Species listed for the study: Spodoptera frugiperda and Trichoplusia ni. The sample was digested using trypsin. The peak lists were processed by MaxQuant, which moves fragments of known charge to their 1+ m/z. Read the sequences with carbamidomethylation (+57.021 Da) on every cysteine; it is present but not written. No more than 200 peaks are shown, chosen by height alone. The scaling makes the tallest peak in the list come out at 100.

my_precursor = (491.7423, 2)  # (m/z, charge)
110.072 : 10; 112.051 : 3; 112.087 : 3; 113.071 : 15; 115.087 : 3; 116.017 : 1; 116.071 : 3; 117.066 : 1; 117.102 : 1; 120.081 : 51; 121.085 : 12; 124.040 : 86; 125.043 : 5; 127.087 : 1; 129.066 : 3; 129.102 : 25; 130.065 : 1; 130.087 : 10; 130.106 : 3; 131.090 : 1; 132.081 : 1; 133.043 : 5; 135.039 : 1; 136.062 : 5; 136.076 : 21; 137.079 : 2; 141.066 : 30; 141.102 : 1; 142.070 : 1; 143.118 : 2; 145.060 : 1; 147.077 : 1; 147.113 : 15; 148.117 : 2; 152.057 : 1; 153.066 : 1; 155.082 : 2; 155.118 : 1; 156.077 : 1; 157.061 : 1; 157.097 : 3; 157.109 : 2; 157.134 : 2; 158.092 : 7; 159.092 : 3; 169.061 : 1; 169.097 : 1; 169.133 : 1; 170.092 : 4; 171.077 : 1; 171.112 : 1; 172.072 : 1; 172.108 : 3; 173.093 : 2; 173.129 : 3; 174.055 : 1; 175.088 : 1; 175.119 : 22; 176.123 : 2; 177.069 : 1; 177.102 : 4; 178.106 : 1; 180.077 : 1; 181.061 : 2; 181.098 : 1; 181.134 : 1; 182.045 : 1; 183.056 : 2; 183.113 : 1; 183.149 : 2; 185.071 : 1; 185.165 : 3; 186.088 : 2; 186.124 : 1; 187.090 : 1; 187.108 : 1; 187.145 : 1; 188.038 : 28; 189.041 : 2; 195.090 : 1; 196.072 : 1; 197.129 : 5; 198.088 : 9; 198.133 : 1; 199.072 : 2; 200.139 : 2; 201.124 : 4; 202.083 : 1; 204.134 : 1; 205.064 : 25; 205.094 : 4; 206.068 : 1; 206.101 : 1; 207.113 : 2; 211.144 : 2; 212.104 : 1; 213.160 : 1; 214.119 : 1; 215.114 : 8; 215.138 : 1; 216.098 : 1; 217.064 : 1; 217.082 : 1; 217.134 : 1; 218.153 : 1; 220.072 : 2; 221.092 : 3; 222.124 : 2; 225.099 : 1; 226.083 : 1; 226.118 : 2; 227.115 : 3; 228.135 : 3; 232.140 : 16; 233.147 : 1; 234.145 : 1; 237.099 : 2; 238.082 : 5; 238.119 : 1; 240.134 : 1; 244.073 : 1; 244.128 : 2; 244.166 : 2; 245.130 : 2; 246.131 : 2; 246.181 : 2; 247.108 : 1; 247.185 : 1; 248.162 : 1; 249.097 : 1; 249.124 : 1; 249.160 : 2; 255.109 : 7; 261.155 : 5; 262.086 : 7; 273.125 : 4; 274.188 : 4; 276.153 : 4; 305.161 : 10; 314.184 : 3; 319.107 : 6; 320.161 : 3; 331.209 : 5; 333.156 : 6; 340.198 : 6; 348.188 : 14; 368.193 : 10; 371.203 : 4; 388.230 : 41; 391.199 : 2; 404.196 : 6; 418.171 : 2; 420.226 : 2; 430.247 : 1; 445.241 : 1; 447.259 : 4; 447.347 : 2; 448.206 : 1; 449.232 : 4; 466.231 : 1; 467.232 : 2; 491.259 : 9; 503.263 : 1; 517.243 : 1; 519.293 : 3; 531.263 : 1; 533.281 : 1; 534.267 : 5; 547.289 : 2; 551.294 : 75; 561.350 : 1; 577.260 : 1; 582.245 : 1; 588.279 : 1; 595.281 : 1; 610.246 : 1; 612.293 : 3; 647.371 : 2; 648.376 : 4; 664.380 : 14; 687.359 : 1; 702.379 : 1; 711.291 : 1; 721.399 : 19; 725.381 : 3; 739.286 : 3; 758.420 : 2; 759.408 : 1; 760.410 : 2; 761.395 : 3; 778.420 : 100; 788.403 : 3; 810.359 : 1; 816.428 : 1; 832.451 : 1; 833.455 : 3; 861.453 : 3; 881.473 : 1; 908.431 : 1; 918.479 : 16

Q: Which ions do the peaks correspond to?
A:
112.09: imm R-NH3
129.10: int GV-CO
130.11: int GV-CO isotope
136.08: imm Y
137.08: imm Y isotope
141.07: b2-CH4SO+
142.07: b2-CH4SO+ isotope
143.12: int GI-CO
157.10: int GV
157.11: y1-H2O+
158.09: y1-NH3+
171.11: int GI
175.12: y1+
176.12: y1+ isotope
177.07: a2+
198.09: b3-CH4SO+
205.06: b2+
206.07: b2+ isotope
214.12: int GVG
215.11: y2-NH3+
221.09: int YG
228.14: int GGI
232.14: y2+
244.07: b3-H2O+
255.11: b4-CH4SO+
262.09: b3+
276.15: y5++
314.18: y3-NH3+
319.11: b4+
320.16: int YGV
331.21: y3+
368.19: b5-CH4SO+
371.20: y4-NH3+
388.23: y4+
391.20: int GGIY
534.27: y5-NH3+
551.29: y5+
588.28: b7-CH4SO+
664.38: y6+
721.40: y7+
761.40: y8-NH3+
778.42: y8+
861.45: y9-CH4SO+
908.43: y9-NH3+

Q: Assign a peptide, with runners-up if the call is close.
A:
1) GM(ox)GGIYGVGR - 0.99

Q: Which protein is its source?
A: Probable aminopeptidase NPEPL1 isoform X1 (LOC118277556, A0A9R0DR62, Spodoptera frugiperda), residues 275 to 284 (shared; other genes: 1).

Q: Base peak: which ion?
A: At m/z 778.420 the ion is y8+, which denotes the last 8 residues (GGIYGVGR), charge 1+.